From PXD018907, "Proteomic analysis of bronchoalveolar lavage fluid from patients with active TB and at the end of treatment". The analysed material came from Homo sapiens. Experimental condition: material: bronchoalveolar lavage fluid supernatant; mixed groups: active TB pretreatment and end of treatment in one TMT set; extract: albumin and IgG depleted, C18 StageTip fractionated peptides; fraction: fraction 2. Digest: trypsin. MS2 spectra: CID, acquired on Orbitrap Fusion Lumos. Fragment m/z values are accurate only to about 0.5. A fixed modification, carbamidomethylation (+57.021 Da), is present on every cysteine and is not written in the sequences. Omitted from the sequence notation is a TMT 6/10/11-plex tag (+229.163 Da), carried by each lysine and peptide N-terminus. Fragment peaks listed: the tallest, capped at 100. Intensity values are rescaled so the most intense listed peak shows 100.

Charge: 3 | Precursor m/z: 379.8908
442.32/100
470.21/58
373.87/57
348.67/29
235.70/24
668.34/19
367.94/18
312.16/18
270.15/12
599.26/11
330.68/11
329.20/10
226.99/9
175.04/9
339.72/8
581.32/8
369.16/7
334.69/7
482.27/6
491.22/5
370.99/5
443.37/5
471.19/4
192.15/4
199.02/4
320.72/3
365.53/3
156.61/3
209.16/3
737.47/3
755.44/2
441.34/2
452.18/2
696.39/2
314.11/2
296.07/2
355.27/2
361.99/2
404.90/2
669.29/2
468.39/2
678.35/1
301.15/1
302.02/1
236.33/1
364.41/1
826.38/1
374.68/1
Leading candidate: VLPESAHR (confident)
Mods: only the fixed ones; Calculated mass: 1136.6505 Da; Share of listed intensity explained: 77%; Bonds covered: 7 of 7; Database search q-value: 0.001; Protein: BPI fold-containing family B member 1 (BPIFB1, Q8TDL5); Position in protein: 309-316; Protein's organism: Homo sapiens; Precursor neutral mass: 1136.651 Da; Termini: one end was not made by the enzyme
Fragment matches: 156.61: y2^2, 175.04: y1, 192.15: y3^2, 235.70: y4^2, 312.16: y2, 329.20: b1, 334.69: b4^2, 339.72: y6-H2O^2, 348.67: y6^2, 373.87: p-H2O^3, 442.32: b2, 443.37: b2 13C, 452.18: y4-H2O, 470.21: y4, 471.19: y4 13C, 482.27: b7^2, 599.26: y5, 668.34: b4, 669.29: b4 13C, 696.39: y6, 737.47: b5-H2O, 755.44: b5